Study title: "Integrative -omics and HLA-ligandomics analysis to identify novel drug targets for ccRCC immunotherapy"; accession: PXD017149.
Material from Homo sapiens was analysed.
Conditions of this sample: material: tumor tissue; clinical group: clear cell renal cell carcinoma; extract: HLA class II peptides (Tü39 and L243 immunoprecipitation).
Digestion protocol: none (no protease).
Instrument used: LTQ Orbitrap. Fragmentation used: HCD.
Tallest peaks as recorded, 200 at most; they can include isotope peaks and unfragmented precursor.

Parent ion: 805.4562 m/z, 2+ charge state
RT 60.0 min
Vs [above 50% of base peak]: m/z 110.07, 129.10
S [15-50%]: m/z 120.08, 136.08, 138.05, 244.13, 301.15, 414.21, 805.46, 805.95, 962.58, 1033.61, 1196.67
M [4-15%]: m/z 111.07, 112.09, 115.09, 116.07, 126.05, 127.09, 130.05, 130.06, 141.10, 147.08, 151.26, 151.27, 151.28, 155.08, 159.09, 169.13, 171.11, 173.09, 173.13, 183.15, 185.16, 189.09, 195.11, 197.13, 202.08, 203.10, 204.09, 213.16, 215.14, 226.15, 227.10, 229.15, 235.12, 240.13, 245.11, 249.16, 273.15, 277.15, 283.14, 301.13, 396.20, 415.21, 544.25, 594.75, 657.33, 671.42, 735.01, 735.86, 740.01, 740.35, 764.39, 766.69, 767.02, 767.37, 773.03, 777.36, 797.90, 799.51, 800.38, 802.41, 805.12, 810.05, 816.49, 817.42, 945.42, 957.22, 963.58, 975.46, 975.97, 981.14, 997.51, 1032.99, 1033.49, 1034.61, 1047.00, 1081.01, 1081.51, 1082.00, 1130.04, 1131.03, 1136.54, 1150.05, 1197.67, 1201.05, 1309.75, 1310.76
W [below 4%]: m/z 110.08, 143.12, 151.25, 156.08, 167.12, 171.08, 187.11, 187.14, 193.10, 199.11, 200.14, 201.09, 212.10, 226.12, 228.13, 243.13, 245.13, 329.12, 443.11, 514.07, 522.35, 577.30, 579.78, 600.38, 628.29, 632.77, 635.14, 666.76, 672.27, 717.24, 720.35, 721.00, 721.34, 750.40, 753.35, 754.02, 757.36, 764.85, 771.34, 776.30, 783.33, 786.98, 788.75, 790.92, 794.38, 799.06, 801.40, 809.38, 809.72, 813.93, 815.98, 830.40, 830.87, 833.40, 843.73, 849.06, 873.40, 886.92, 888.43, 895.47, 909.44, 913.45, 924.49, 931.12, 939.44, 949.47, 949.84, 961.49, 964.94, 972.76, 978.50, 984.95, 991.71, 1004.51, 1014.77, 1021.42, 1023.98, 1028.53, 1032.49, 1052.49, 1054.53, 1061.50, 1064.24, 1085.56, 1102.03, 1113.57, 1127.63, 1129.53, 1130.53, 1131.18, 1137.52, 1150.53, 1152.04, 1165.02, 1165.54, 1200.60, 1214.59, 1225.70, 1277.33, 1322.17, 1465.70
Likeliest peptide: SGGVIYAYKALRALQ 99%
Modifications: none
Elemental formula: C74H120N20O20
Mass error: -0.6 ppm
Backbone bonds with an ion: 9 of 14
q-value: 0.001
Species: Homo sapiens
Peak identities:
  112.09 immonium R-NH3
  130.05 y1-NH3
  136.08 immonium Y
  147.08 y1
  202.08 b3
  243.13 y2-NH3
  273.15 a4
  283.14 b4-H2O
  301.15 b4
  577.30 b6
  600.38 y5
  671.42 y6
  799.51 y7
  805.46 prec^2+
  962.58 y8
  963.58 y8 isotope
  1033.61 y9
  1034.61 y9 isotope
  1196.67 y10
  1197.67 y10 isotope
  1309.75 y11
  1310.76 y11 isotope